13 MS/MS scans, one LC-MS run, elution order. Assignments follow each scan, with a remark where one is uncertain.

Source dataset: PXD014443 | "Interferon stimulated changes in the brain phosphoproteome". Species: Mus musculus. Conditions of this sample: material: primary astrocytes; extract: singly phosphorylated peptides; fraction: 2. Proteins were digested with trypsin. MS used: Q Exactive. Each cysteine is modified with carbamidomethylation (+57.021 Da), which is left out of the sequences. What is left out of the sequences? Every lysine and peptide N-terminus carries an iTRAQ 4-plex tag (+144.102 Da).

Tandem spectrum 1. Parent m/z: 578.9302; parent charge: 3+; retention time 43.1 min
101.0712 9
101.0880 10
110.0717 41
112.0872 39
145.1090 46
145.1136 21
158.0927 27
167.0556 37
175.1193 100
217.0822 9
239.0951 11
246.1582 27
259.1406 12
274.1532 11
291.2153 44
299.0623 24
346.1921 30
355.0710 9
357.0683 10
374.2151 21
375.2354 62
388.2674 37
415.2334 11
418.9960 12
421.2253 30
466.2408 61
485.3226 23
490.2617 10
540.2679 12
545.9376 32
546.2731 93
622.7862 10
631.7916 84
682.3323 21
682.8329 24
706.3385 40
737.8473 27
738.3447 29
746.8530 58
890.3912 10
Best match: EGGSKS[Phospho]DSEDVTR
Assignment confidence: fairly confident, 90%
Other possibilities: EGGS[Phospho]KSDSEDVTR (doubtful, 5%)
Calculated mass: 1733.7713 Da
Measured neutral mass: 1733.769 Da
Annotated peaks for the first candidate: 175.1193: y1, 546.2731: parent-H3PO4+++, 631.7916: b10-H3PO4++, 375.2354: y3, 466.2408: b7-H3PO4++, 145.1090: whole tag, 706.3385: y6, 112.0872: imm R-NH3, 158.0927: y1-NH3, 246.1582: a1, 682.8329: y12-H3PO4++ 13C, 682.3323: y12-H3PO4++, 374.2151: b5++, 259.1406: y2-NH3, 274.1532: b1, 490.2617: y4, 890.3912: y8-H3PO4, 217.0822: internal SE

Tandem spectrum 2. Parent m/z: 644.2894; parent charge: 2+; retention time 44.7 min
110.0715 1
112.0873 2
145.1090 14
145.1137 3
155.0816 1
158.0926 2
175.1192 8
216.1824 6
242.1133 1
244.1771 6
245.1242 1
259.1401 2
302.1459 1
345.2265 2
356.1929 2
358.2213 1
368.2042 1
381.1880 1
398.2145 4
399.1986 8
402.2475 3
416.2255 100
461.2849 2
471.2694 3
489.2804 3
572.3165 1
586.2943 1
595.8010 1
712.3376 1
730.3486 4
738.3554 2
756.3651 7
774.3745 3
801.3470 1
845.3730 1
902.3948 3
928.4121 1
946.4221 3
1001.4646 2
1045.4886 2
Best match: VTGST[Phospho]SDPGSR
Assignment confidence: tentative, 55%
Other possibilities: VTGSTS[Phospho]DPGSR (doubtful, 30%); VTGS[Phospho]TSDPGSR (doubtful, 10%)
Measured neutral mass: 1286.564 Da
Annotated peaks for the first candidate: 416.2255: y4, 145.1090: whole tag, 175.1192: y1, 399.1986: y4-NH3, 216.1824: a1, 244.1771: b1, 398.2145: y4-H2O, 471.2694: b4-H2O, 489.2804: b4, 774.3745: b7-H3PO4, 946.4221: y10-H3PO4, 402.2475: b3, 112.0873: imm R-NH3, 158.0926: y1-NH3, 461.2849: a4, 345.2265: b2, 302.1459: y3-NH3, 242.1133: internal PGS, 245.1242: y2-NH3, 845.3730: y9-H3PO4, 572.3165: b5-H3PO4, 155.0816: internal PG

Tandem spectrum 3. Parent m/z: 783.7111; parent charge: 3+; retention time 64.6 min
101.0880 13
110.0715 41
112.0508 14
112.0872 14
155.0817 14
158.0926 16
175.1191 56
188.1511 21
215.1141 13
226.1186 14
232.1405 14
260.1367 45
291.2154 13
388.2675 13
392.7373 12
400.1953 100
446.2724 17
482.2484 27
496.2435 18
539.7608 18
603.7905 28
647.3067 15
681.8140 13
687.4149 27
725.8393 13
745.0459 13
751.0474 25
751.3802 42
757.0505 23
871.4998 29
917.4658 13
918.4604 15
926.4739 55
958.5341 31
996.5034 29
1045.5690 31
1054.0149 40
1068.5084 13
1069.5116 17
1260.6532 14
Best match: DAS[Phospho]PGRGSHSQSSSPGALTLGR
Assignment confidence: confident, 99%
Calculated mass: 2348.0992 Da
Measured neutral mass: 2348.111 Da
Annotated peaks: 400.1953: b3-H3PO4, 175.1191: y1, 926.4739: y19++, 260.1367: b1, 751.3802: parent-H3PO4+++ 13C, 110.0715: imm H, 958.5341: y10, 1045.5690: y11, 871.4998: y9, 996.5034: y21-H3PO4++, 603.7905: b11-H3PO4++, 687.4149: y7, 751.0474: parent-H3PO4+++, 496.2435: b9-H3PO4++, 539.7608: b10-H3PO4++, 446.2724: y4, 158.0926: y1-NH3, 647.3067: b12-H3PO4++, 226.1186: internal PGA, 1260.6532: y13, 232.1405: y2, 155.0817: internal PG, 112.0872: imm R-NH3, 215.1141: y2-NH3, 917.4658: y19-H2O++, 392.7373: y8++

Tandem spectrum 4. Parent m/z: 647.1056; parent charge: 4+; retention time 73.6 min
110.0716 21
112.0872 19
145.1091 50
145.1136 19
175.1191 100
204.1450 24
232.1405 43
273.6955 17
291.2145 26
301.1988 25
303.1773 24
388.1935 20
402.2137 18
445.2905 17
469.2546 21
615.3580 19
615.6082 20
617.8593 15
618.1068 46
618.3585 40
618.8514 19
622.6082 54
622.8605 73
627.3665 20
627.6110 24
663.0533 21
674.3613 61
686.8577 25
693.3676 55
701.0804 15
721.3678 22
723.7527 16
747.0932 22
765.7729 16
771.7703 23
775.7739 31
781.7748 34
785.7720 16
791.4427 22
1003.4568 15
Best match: SSS[Phospho]LGKKPSSLGNRPSAPFR
Assignment confidence: tentative, 40%
Other possibilities: SS[Phospho]SLGKKPSSLGNRPSAPFR (tentative, 40%); anything else (doubtful, 20%)
Measured neutral mass: 2584.393 Da
Annotated peaks for the first candidate: 175.1191: y1, 622.8605: parent-H3PO4++++ 13C, 674.3613: y6, 693.3676: y13++, 622.6082: parent-H3PO4++++, 145.1091: whole tag, 232.1405: b1, 204.1450: a1, 663.0533: y16+++, 388.1935: b3-H3PO4, 112.0872: imm R-NH3, 402.2137: y3-NH3

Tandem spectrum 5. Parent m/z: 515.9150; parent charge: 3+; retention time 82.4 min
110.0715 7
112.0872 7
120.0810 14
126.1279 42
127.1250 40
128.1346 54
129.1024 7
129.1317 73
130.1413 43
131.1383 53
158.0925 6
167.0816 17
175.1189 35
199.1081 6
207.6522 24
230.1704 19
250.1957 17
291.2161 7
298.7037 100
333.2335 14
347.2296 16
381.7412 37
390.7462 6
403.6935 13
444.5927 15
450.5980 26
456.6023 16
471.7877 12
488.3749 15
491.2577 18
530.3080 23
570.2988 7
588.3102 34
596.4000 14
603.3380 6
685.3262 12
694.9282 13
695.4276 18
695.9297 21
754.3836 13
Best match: LRLS[Phospho]PS[Phospho]PTSQR
Assignment confidence: confident, 98%
Calculated mass: 1544.7235 Da
Measured neutral mass: 1544.723 Da
Annotated peaks: 298.7037: b4-H3PO4++, 175.1189: y1, 588.3102: y5, 207.6522: b2++, 491.2577: y4, 347.2296: b5-H3PO4++, 596.4000: b4-H3PO4, 754.3836: y7-H3PO4, 112.0872: imm R-NH3, 570.2988: y5-H2O, 158.0925: y1-NH3

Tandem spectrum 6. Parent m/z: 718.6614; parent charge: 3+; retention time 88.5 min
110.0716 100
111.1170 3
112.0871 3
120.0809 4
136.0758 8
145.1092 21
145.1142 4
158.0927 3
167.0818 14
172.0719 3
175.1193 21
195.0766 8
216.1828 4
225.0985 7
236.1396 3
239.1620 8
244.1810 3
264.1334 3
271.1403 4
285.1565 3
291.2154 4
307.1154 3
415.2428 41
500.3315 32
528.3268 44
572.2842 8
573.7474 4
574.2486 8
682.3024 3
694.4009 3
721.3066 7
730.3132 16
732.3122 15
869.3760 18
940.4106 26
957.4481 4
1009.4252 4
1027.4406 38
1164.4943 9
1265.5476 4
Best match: VNGLPS[Phospho]PTHSAHCSFYR
Assignment confidence: fairly confident, 95%
Calculated mass: 2152.9636 Da
Measured neutral mass: 2152.962 Da
Annotated peaks: 110.0716: imm H, 528.3268: b4, 415.2428: b3, 1027.4406: y8, 500.3315: a4, 940.4106: y7, 145.1092: whole tag, 175.1193: y1, 869.3760: y6, 732.3122: y5, 1164.4943: y9, 572.2842: y4, 136.0758: imm Y, 225.0985: internal HS, 1009.4252: y8-H2O, 120.0809: imm F, 1265.5476: y10, 216.1828: a1, 573.7474: y9-H2O++, 172.0719: internal NG, 112.0871: imm R-NH3, 244.1810: b1, 285.1565: internal NGL, 694.4009: b6-H3PO4, 158.0927: y1-NH3

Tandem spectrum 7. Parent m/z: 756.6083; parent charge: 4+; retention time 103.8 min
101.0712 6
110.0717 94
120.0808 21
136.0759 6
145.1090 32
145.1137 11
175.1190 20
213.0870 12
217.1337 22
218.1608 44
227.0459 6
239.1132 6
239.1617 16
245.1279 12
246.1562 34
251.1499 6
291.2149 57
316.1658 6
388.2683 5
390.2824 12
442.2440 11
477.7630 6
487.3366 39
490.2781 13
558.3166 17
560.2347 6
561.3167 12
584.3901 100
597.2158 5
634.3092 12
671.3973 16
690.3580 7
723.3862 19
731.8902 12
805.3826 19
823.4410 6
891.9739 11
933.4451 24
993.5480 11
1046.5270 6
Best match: TPFAEDQLHT[Phospho]VPERSPENS[Phospho]PPVK
Assignment confidence: tentative, 50%
Other possibilities: TPFAEDQLHT[Phospho]VPERS[Phospho]PENSPPVK (doubtful, 25%); TPFAEDQLHTVPERS[Phospho]PENS[Phospho]PPVK (doubtful, 20%)
Measured neutral mass: 3022.404 Da
Annotated peaks for the first candidate: 584.3901: y4, 110.0717: imm H, 291.2149: y1, 218.1608: a1, 487.3366: y3, 246.1562: b1, 145.1090: whole tag, 933.4451: b7, 217.1337: internal PF-CO, 120.0808: imm F, 805.3826: b6, 490.2781: b3, 390.2824: y2, 561.3167: b4, 245.1279: internal PF, 993.5480: y8-H3PO4, 690.3580: b5, 101.0712: imm Q, 560.2347: internal PFAED, 251.1499: internal LH, 1046.5270: b8, 316.1658: internal PFA

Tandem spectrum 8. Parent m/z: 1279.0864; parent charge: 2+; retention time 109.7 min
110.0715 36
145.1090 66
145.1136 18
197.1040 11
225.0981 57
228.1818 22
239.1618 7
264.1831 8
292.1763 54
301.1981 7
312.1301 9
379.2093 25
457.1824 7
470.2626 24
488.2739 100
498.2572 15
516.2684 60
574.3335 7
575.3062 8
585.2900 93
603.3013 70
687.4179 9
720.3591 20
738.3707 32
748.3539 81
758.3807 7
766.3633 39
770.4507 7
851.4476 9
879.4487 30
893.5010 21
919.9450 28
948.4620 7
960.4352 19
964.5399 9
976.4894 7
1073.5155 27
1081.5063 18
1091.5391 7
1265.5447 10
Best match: FSHSYLSDS[Phospho]DTEAKLTETSA
Assignment confidence: leaning, 80%
Other possibilities: FSHSYLSDSDT[Phospho]EAKLTETSA (doubtful, 15%)
Measured neutral mass: 2556.158 Da
Annotated peaks for the first candidate: 488.2739: a3, 585.2900: b4-H2O, 748.3539: b5-H2O, 603.3013: b4, 145.1090: whole tag, 516.2684: b3, 225.0981: internal SH, 292.1763: b1, 766.3633: b5, 110.0715: imm H, 738.3707: a5, 879.4487: b6, 919.9450: b14-H3PO4++, 379.2093: b2, 893.5010: y7, 1081.5063: b8, 498.2572: b3-H2O, 197.1040: internal SH-CO, 1265.5447: b10-H3PO4, 312.1301: internal SHS, 964.5399: y8, 851.4476: a6, 264.1831: a1, 575.3062: a4, 948.4620: b7-H2O, 1091.5391: b17-H3PO4++, 976.4894: b15-H3PO4++, 574.3335: internal TEAK

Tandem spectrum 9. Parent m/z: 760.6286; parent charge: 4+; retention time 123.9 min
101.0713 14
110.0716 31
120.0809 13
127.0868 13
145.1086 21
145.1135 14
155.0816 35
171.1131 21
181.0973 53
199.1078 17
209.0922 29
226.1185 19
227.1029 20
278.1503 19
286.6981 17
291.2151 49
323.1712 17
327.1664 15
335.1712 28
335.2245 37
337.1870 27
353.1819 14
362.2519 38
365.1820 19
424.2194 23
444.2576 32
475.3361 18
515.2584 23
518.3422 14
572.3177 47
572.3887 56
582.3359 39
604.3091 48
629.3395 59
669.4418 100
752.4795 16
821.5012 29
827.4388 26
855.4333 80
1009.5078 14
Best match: LGEQGPEPGPTPPQTPT[Phospho]PPST[Phospho]PPLAK
Assignment confidence: tentative, 40%
Other possibilities: LGEQGPEPGPTPPQT[Phospho]PTPPST[Phospho]PPLAK (doubtful, 25%); LGEQGPEPGPTPPQT[Phospho]PT[Phospho]PPSTPPLAK (doubtful, 5%); LGEQGPEPGPTPPQTPTPPS[Phospho]T[Phospho]PPLAK (doubtful, 5%); anything else (doubtful, 25%)
Measured neutral mass: 3038.485 Da
Annotated peaks for the first candidate: 669.4418: y5, 855.4333: b7, 629.3395: b5, 572.3887: y4, 181.0973: internal PT-H2O, 291.2151: y1, 572.3177: b4, 362.2519: y2, 335.2245: y5++, 155.0816: internal GP, 444.2576: b3, 209.0922: internal PE-H2O, 827.4388: a7, 424.2194: internal TPPQ, 171.1131: internal PT-CO, 145.1086: whole tag, 227.1029: internal PE, 226.1185: internal PQ, 475.3361: y3, 323.1712: internal PPQ, 286.6981: y4++, 199.1078: internal PT, 752.4795: y6-H3PO4, 327.1664: internal PQT, 101.0713: imm Q, 353.1819: internal PGPT, 1009.5078: b9, 127.0868: internal GP-CO

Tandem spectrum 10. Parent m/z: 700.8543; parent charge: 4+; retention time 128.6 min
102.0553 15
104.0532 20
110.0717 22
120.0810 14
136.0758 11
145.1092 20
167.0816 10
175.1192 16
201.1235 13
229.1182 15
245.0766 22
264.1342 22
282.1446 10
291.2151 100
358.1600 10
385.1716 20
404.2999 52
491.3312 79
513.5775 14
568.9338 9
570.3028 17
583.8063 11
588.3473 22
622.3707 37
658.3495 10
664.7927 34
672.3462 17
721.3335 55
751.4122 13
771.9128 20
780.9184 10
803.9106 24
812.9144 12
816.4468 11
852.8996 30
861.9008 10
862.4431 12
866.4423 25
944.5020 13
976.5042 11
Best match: RM[Oxidation]S[Phospho]LEGREELPPSVLDEMSLK
Assignment confidence: confident, 99%
Calculated mass: 2799.3792 Da
Measured neutral mass: 2799.388 Da
Annotated peaks: 291.2151: y1, 491.3312: y3, 721.3335: b10++, 404.2999: y2, 622.3707: y4, 664.7927: b9++, 852.8996: b13-H2O++, 866.4423: y6, 264.1342: internal PPS-H2O, 245.0766: internal DE, 145.1092: whole tag, 104.0532: imm M, 672.3462: b10-H3PO4++, 102.0553: imm E, 229.1182: internal LD, 513.5775: b11+++, 201.1235: internal SL, 751.4122: y5, 862.4431: b14-H3PO4++, 812.9144: b13-H3PO4++, 976.5042: b16-H3PO4++, 358.1600: internal LDE, 861.9008: b13++, 282.1446: internal PPS

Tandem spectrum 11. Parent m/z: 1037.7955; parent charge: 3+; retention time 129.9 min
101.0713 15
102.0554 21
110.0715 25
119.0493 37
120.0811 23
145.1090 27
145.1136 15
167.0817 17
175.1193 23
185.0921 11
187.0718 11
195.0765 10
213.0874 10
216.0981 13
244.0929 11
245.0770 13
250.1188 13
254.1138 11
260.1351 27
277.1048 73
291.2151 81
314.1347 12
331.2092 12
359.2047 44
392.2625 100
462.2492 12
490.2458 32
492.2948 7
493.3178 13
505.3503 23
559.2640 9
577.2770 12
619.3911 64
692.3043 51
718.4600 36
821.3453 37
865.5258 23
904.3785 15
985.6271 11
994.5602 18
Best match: DVMSDETNNEETES[Phospho]PSQEFVNITK
Assignment confidence: tentative, 50%
Other possibilities: DVMSDET[Phospho]NNEETESPSQEFVNITK (doubtful, 25%); DVMSDETNNEETESPS[Phospho]QEFVNITK (doubtful, 15%); DVMSDETNNEET[Phospho]ESPSQEFVNITK (doubtful, 5%)
Measured neutral mass: 3110.365 Da
Annotated peaks for the first candidate: 392.2625: y2, 291.2151: y1, 619.3911: y4, 692.3043: b5, 359.2047: b2, 821.3453: b6, 718.4600: y5, 490.2458: b3, 260.1351: b1, 145.1090: whole tag, 505.3503: y3, 120.0811: imm F, 865.5258: y6, 102.0554: imm E, 994.5602: y7, 167.0817: internal PS-H2O, 904.3785: b7-H2O, 101.0713: imm Q, 245.0770: internal DE, 216.0981: internal TN, 331.2092: a2, 462.2492: a3, 577.2770: b4, 185.0921: internal PS, 244.0929: internal NE, 559.2640: b4-H2O

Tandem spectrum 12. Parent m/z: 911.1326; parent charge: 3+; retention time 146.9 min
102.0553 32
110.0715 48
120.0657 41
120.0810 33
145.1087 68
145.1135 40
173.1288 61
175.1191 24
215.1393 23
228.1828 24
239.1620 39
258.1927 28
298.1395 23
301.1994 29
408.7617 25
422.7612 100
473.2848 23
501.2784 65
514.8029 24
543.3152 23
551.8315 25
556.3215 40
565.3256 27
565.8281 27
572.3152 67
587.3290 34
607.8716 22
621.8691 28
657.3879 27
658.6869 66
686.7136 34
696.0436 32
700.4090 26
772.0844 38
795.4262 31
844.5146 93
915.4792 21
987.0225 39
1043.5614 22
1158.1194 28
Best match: LNEAKPSTIATSMRDS[Phospho]LIDSLT
Assignment confidence: tentative, 50%
Other possibilities: LNEAKPSTIATS[Phospho]MRDSLIDSLT (doubtful, 30%); LNEAKPSTIAT[Phospho]SMRDSLIDSLT (doubtful, 15%)
Measured neutral mass: 2730.376 Da
Annotated peaks for the first candidate: 422.7612: b5++, 844.5146: b5, 145.1087: whole tag, 572.3152: b4, 501.2784: b3, 120.0657: y1, 556.3215: b8-H2O++, 987.0225: b16-H3PO4++, 587.3290: internal NEAK, 102.0553: y1-H2O, 258.1927: b1, 621.8691: b9++, 565.8281: b8++ 13C, 565.3256: b8++, 657.3879: b10++, 514.8029: b7++, 473.2848: a3, 215.1393: y2-H2O, 1043.5614: b17-H3PO4++

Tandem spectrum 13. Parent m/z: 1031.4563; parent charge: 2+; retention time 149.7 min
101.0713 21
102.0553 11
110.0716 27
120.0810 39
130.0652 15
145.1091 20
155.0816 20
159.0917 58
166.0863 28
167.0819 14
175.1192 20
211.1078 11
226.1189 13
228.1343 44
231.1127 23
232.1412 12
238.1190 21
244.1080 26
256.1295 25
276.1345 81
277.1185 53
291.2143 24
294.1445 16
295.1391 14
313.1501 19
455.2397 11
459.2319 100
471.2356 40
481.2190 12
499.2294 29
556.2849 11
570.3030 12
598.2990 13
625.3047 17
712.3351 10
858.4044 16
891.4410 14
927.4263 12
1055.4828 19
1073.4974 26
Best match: STGS[Phospho]PSSQSQPGTGWVQF
Assignment confidence: leaning, 65%
Other possibilities: STGSPSS[Phospho]QSQPGTGWVQF (doubtful, 10%); STGSPS[Phospho]SQSQPGTGWVQF (doubtful, 5%); STGSPSSQS[Phospho]QPGTGWVQF (doubtful, 5%); anything else (doubtful, 15%)
Measured neutral mass: 2060.898 Da
Annotated peaks for the first candidate: 459.2319: b4-H3PO4, 276.1345: y2-H2O, 159.0917: imm W, 277.1185: y2-NH3, 471.2356: internal GWVQ, 120.0810: imm F, 499.2294: internal PGTGW, 166.0863: y1, 1073.4974: b10-H3PO4, 256.1295: internal PGT, 238.1190: internal PGT-H2O, 101.0713: imm Q, 145.1091: whole tag, 313.1501: internal SQP, 294.1445: y2, 858.4044: b8-H3PO4, 295.1391: internal SQP-H2O, 891.4410: y8, 598.2990: internal PGTGWV, 232.1412: b1, 556.2849: b5-H3PO4